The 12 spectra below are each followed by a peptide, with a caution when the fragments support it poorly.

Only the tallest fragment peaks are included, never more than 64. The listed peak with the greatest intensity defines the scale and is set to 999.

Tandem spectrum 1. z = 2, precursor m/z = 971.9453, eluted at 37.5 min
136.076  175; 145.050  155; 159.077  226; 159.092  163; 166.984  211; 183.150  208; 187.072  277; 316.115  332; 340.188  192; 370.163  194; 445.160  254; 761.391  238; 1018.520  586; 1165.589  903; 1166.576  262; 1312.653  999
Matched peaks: {"1018.520": "y8", "1165.589": "y9 +F", "1312.653": "y10 +F", "187.072": "b2 +DA", "316.115": "b3 +E", "445.160": "b4 +E", "159.077": "a2", "159.092": "W immonium"}
Candidate peptides:
* DAEEWFFTK(+27.99)TEELNR, 85%
* anything else, 15%

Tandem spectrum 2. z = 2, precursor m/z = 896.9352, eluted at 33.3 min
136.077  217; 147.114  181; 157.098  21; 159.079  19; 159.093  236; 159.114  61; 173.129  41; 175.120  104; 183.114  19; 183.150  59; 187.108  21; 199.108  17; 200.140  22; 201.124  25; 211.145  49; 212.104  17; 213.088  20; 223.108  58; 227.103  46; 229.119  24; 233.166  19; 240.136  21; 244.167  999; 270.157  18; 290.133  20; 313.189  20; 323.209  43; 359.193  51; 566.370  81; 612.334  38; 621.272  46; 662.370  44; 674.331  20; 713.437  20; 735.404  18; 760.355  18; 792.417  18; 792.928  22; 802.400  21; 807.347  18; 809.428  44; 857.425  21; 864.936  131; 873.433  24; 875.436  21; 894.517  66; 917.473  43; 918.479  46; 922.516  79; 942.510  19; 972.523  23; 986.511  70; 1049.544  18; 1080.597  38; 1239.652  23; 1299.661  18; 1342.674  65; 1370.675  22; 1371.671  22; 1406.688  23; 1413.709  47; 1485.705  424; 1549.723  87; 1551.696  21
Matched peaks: {"147.114": "y1 +K", "244.167": "y2 +P", "359.193": "y3 +D", "621.272": "y5 +MM", "807.347": "y6 +W", "674.331": "b5", "802.400": "b6 +Q", "873.433": "b7 +A", "986.511": "b8 +I", "1549.723": "b12", "809.428": "b7-CH4SO", "922.516": "b8-CH4SO", "1370.675": "b11-CH4SO", "1485.705": "b12-CH4SO", "864.936": "p-CH4SO^2", "213.088": "internal-DP", "313.189": "internal-LQA", "159.093": "W immonium", "1371.671": "b11-CH4SO+i"}
Candidate peptides:
* (+42.01)-RM(+15.99)NTLQAIWMMDPK, 85%
* anything else, 15%

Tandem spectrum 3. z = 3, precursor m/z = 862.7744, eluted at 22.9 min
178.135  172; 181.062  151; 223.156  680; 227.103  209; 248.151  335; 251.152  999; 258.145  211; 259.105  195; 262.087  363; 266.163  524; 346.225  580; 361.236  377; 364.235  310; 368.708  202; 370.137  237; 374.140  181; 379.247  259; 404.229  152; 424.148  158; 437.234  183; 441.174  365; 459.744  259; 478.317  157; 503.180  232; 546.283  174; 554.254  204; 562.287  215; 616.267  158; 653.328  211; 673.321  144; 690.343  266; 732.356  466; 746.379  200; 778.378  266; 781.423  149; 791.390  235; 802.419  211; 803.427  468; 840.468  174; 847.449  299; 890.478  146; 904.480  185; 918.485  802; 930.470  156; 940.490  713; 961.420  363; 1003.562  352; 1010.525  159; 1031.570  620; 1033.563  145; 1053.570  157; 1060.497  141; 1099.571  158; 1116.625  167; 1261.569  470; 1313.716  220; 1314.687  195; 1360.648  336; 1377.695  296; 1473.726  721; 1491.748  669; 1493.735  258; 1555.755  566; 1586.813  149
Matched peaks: {"562.287": "y5", "690.343": "y6 +Q", "803.427": "y7 +L", "940.490": "y8 +H", "1053.570": "y9 +I", "1555.755": "y13", "778.378": "y13^2", "266.163": "b2 +HK", "379.247": "b3 +L", "478.317": "b4 +V", "847.449": "b8", "918.485": "b9 +A", "459.744": "b9^2", "1031.570": "b10 +L", "258.145": "y2-H2O", "673.321": "y6-NH3", "1491.748": "y13-CH4SO", "746.379": "y13-CH4SO^2", "248.151": "b2-H2O", "361.236": "b3-H2O", "364.235": "internal-IHL", "370.137": "internal-S(-18.01)DGQ", "374.140": "internal-PEM(+15.99)", "616.267": "internal-PEM(+15.99)EI"}
Candidate peptides:
* HKLVS(-18.01)DGQALPEM(+15.99)EIHLQTNAEK, 55%
* HKLVSD(-18.01)GQALPEM(+15.99)EIHLQTNAEK, 30%
* anything else, 15%
The peaks do not settle the modification site.

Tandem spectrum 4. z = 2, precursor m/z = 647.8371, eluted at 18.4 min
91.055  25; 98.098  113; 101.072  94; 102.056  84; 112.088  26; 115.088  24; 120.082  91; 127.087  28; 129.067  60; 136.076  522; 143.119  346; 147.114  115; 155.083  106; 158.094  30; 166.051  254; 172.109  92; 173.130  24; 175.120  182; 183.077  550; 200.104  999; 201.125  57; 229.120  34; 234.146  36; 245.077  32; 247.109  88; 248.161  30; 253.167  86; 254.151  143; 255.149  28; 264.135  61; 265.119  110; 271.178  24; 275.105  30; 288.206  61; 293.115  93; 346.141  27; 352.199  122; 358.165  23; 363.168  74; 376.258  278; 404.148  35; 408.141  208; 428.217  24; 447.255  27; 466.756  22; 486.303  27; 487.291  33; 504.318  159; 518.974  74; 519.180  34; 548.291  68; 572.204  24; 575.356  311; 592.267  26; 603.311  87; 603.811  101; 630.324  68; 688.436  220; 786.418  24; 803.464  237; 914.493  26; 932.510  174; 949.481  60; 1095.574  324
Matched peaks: {"147.114": "y1 +K", "234.146": "y2 +S", "376.258": "y3 +K(+14.02)", "504.318": "y4 +Q", "575.356": "y5 +A", "688.436": "y6 +I", "803.464": "y7 +D", "932.510": "y8 +E", "466.756": "y8^2", "1095.574": "y9 +Y", "548.291": "y9^2", "200.104": "b2 +AQ", "363.168": "b3 +Y", "486.303": "y4-H2O", "487.291": "y4-NH3", "914.493": "y8-H2O", "603.311": "y10-H2O^2", "603.811": "y10-NH3^2", "183.077": "b2-NH3", "346.141": "b3-NH3", "172.109": "a2", "201.125": "internal-DI-CO", "229.120": "internal-DI", "245.077": "internal-ED", "265.119": "internal-YE-CO", "271.178": "internal-QK(+14.02)", "275.105": "internal-YE-H2O", "293.115": "internal-YE", "358.165": "internal-EDI", "408.141": "internal-YED", "428.217": "internal-DIAQ", "101.072": "Q immonium", "102.056": "E immonium", "136.076": "Y immonium"}
Candidate peptides:
* AQYEDIAQK(+14.02)SK, 80%
* AQYEDIAQKSK(+14.02), 5%
The peaks do not settle the modification site.

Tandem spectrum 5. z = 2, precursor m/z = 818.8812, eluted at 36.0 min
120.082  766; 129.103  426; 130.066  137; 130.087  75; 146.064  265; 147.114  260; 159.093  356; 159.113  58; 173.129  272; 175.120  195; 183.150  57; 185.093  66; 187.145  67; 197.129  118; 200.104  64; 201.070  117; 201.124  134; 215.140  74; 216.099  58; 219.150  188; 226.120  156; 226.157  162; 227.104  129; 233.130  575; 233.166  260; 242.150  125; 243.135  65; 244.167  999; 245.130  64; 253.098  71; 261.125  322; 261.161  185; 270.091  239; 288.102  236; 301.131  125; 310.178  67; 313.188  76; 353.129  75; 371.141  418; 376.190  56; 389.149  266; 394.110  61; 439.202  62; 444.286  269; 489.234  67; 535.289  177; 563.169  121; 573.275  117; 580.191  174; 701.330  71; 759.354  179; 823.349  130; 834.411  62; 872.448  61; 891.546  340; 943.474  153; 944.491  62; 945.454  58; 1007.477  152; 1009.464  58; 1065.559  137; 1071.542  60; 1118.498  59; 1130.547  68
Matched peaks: {"147.114": "y1 +K", "244.167": "y2 +P", "823.349": "y6", "1007.477": "y8 +AI", "288.102": "b2 +(+42.01)-MN", "389.149": "b3 +T", "701.330": "b6 +LQA", "129.103": "y1-H2O", "130.087": "y1-NH3", "226.157": "y2-H2O", "573.275": "y5-CH4SO", "759.354": "y6-CH4SO", "943.474": "y8-CH4SO", "1118.498": "y9-NH3", "270.091": "b2-H2O", "371.141": "b3-H2O", "146.064": "a1", "313.188": "internal-LQA", "394.110": "internal-M(+15.99)MD", "580.191": "internal-WM(+15.99)MD", "159.093": "W immonium"}
Candidate peptides:
* (+42.01)-MNTLQAIWM(+15.99)MDPK, 45%
* (+42.01)-MNTLQAIWMM(+15.99)DPK, 40%
* anything else, 15%
The peaks do not settle the modification site.

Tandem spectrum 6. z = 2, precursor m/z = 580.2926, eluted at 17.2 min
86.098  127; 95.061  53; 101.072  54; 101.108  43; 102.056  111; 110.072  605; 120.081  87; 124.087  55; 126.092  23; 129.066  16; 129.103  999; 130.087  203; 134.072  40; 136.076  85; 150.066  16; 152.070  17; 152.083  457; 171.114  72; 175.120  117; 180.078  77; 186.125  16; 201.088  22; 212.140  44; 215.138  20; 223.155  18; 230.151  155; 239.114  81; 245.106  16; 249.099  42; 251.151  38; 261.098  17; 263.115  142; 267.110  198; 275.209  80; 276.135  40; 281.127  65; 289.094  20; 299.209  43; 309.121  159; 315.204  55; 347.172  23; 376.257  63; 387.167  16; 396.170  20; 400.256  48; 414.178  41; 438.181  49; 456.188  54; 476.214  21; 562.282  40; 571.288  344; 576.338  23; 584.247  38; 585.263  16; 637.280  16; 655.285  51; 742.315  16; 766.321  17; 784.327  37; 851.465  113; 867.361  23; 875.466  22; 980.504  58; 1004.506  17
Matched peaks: {"275.209": "y2 +KK", "376.257": "y3 +T", "576.338": "y5 +AE", "851.465": "y7 +FQ", "980.504": "y8 +E", "180.078": "b1 +(+42.01)-H", "309.121": "b2 +E", "456.188": "b3 +F", "584.247": "b4 +Q", "655.285": "b5 +A", "784.327": "b6 +E", "129.103": "y1-H2O", "130.087": "y1-NH3", "438.181": "b3-H2O", "637.280": "b5-H2O", "766.321": "b6-H2O", "867.361": "b7-H2O", "152.083": "a1", "281.127": "a2", "571.288": "p-H2O^2", "201.088": "internal-AE", "212.140": "internal-TK-H2O", "230.151": "internal-TK", "276.135": "internal-FQ", "347.172": "internal-FQA", "476.214": "internal-EFQA", "101.072": "Q immonium", "101.108": "K immonium", "102.056": "E immonium", "110.072": "H immonium", "120.081": "F immonium"}
Candidate peptides:
* (+42.01)-HEFQAETKK, 85%
* anything else, 15%

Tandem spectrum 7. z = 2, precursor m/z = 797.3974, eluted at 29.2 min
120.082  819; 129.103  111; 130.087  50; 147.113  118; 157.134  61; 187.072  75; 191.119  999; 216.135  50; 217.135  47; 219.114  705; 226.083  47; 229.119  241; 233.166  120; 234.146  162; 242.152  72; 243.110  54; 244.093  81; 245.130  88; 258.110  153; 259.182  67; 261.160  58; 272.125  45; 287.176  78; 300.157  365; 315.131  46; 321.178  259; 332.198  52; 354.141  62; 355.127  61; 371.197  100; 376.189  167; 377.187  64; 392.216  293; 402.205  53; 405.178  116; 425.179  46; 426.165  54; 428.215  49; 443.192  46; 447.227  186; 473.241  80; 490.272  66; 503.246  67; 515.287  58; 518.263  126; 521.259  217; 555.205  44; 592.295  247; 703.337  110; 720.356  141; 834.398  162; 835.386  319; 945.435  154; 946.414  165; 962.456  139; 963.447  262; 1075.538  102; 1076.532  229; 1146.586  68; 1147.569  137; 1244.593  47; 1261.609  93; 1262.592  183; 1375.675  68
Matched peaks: {"147.113": "y1 +K", "234.146": "y2 +S", "321.178": "y3 +S", "392.216": "y4 +A", "521.259": "y5 +E", "592.295": "y6 +A", "720.356": "y7 +Q", "835.386": "y8 +N(+0.98)", "963.447": "y9 +Q", "1076.532": "y10 +L", "1147.569": "y11 +A", "1262.592": "y12 +D", "1375.675": "y13 +L", "219.114": "b2 +AF", "332.198": "b3 +L", "447.227": "b4 +D", "518.263": "b5 +A", "129.103": "y1-H2O", "130.087": "y1-NH3", "216.135": "y2-H2O", "503.246": "y5-H2O", "945.435": "y9-H2O", "946.414": "y9-NH3", "1244.593": "y12-H2O", "191.119": "a2", "490.272": "a5", "187.072": "internal-DA", "229.119": "internal-LD", "233.166": "internal-FL-CO", "242.152": "internal-LQ", "244.093": "internal-QN(+0.98)", "261.160": "internal-FL", "272.125": "internal-AEA", "300.157": "internal-LDA", "315.131": "internal-N(+0.98)QA", "376.189": "internal-FLD", "428.215": "internal-DALQ", "443.192": "internal-QN(+0.98)QA", "120.082": "F immonium"}
Candidate peptides:
* AFLDALQN(+0.98)QAEASSK, 90%
* AFLDALQ(+0.98)NQAEASSK, 5%
The peaks do not settle the modification site.

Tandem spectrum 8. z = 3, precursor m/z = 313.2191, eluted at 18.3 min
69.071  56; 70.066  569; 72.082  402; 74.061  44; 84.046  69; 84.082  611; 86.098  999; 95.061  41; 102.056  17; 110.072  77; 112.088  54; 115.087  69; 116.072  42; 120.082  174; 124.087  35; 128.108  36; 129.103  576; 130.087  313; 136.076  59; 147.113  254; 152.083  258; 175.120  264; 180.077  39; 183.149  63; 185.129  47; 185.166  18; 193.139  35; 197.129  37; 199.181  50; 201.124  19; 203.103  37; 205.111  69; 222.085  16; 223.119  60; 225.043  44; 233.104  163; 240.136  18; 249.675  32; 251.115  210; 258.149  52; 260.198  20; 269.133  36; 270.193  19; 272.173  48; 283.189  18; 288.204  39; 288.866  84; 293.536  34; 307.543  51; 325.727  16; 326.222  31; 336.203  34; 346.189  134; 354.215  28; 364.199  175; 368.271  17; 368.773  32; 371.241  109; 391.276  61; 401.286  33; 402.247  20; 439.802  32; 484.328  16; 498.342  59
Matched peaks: {"175.120": "y1 +R", "288.204": "y2 +L", "401.286": "y3 +L", "498.342": "y4 +P", "249.675": "y4^2", "391.276": "y6^2 +LR(+14.02)", "270.193": "b2 +RL", "325.727": "b5^2 +R(+14.02)PL", "326.222": "y5-NH3^2", "307.543": "p-NH3^3", "70.066": "P immonium", "86.098": "L/I immonium", "112.088": "R-NH3 immonium"}
Candidate peptides:
* RLR(+14.02)PLLR, 70%
* anything else, 30%

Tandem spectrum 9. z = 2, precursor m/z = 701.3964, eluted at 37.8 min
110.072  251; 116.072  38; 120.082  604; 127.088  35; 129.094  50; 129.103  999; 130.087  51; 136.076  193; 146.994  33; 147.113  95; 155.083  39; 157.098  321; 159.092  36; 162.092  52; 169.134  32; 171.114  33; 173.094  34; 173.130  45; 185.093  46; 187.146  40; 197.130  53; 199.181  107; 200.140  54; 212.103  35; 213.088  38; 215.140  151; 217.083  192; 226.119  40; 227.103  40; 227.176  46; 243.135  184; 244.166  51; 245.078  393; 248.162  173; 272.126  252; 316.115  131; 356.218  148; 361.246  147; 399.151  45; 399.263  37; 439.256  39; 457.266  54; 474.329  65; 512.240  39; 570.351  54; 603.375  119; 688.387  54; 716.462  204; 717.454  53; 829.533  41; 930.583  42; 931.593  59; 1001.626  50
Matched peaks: none
Candidate peptides: no reliable match

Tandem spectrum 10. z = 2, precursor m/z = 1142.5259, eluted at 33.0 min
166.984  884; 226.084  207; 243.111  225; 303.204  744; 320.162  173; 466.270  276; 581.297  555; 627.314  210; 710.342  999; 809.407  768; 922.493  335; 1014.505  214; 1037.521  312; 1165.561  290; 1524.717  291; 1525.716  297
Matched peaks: {"303.204": "y2 +K(+27.99)K", "466.270": "y3 +Y", "581.297": "y4 +D", "710.342": "y5 +E", "809.407": "y6 +V", "922.493": "y7 +L", "1037.521": "y8 +D", "1524.717": "y12", "243.111": "internal-QN", "320.162": "internal-YK(+27.99)", "1525.716": "y12+i"}
Candidate peptides:
* TSQNSELNNMQDLVEDYK(+27.99)K, 85%
* anything else, 15%

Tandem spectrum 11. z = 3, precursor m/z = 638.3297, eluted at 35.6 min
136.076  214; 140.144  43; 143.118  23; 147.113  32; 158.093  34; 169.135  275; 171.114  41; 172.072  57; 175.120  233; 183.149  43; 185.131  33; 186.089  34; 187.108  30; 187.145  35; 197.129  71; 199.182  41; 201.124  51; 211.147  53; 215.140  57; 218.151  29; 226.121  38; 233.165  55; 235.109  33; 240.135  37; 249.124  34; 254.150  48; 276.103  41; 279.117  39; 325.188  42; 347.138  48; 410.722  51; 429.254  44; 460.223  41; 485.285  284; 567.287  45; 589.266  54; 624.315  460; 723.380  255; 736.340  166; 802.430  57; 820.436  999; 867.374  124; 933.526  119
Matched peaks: {"147.113": "y1 +K", "567.287": "y5", "624.315": "y6 +G", "723.380": "y7 +V", "820.436": "y8 +P", "410.722": "y8^2", "933.526": "y9 +L", "185.131": "b2 +LA", "460.223": "b4 +M(+15.99)Q", "589.266": "b5 +E", "736.340": "b6 +F", "867.374": "b7 +M", "802.430": "y8-H2O", "254.150": "internal-PVG", "325.188": "internal-PVGA", "347.138": "internal-AM(+15.99)Q"}
Candidate peptides:
* LAM(+15.99)QEFMILPVGAS(+27.99)SFK, 45%
* LAM(+15.99)QEFMILPVGASS(+27.99)FK, 45%
* anything else, 10%
The peaks do not settle the modification site.

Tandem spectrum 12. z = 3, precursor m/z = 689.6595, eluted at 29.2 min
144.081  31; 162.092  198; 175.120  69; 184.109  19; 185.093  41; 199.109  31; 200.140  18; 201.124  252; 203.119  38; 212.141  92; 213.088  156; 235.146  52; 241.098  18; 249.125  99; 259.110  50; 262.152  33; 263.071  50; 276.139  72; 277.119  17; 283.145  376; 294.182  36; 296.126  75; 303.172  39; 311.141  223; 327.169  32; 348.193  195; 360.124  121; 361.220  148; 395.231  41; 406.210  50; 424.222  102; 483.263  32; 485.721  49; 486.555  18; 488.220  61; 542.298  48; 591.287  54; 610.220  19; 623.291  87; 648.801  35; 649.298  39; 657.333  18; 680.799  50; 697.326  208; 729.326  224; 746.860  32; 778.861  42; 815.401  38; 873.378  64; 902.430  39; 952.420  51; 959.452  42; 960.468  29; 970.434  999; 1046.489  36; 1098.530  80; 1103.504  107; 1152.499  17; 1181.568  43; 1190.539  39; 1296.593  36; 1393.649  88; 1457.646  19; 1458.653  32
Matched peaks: {"175.120": "y1 +R", "262.152": "y2 +S", "361.220": "y3 +V", "873.378": "y7", "970.434": "y8 +P", "485.721": "y8^2", "1098.530": "y9 +K", "623.291": "y10^2 +M(+15.99)", "680.799": "y11^2 +D", "1457.646": "y12 +P", "729.326": "y12^2", "778.861": "y13^2 +V", "201.124": "b2 +SI", "348.193": "b3 +F", "952.420": "y8-H2O", "1181.568": "y10-CH4SO", "591.287": "y10-CH4SO^2", "1296.593": "y11-CH4SO", "648.801": "y11-CH4SO^2", "1393.649": "y12-CH4SO", "697.326": "y12-CH4SO^2", "746.860": "y13-CH4SO^2", "185.093": "internal-PS", "213.088": "internal-PD", "263.071": "internal-DM(+15.99)", "276.139": "internal-M(+15.99)K", "283.145": "internal-FY-CO", "311.141": "internal-FY", "360.124": "internal-PDM(+15.99)", "424.222": "internal-IFY", "488.220": "internal-PDM(+15.99)K", "610.220": "internal-PSM(+31.99)FD", "649.298": "y11-CH4SO^2+i", "1458.653": "y12+i"}
Candidate peptides:
* SIFYVPDM(+15.99)KPSM(+31.99)FDVSR, 85%
* anything else, 15%

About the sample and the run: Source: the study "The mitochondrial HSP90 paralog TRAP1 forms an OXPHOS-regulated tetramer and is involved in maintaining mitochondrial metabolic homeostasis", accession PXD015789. Organism of origin: Homo sapiens. Sample conditions: strain: HEK293T; material: mitochondrial lysate pull-down; treatment: bait: TRAP1 wild type. Proteolysis: trypsin. Spectra from Q Exactive, fragmentation method HCD.